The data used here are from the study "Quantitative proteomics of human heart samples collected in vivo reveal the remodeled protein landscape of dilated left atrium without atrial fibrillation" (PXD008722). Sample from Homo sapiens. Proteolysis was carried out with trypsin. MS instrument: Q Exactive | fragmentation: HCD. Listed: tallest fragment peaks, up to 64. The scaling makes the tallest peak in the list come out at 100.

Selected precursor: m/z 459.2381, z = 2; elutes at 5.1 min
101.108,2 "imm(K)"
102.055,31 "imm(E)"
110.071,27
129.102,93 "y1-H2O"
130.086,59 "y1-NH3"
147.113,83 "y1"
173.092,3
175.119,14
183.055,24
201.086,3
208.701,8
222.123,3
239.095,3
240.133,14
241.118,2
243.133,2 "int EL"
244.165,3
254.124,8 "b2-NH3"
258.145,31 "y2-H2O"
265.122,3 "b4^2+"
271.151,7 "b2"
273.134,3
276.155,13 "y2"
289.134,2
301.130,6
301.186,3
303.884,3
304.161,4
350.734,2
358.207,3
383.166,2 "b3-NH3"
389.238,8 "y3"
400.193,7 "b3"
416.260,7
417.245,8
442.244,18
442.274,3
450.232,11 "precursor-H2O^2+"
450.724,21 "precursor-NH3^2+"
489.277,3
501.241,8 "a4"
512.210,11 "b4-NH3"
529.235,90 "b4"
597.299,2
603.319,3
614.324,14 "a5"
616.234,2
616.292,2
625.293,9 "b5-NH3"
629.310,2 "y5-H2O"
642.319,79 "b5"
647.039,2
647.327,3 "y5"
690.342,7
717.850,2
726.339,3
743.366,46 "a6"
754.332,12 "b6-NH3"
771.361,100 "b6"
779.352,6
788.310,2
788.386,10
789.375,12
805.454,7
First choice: NREELEK - confident
PTMs: none | Monoisotopic mass: 916.4614 Da | Precursor error: +0.3 ppm | Bond coverage: 5 of 6 | From protein: Indolethylamine N-methyltransferase (INMT, O95050)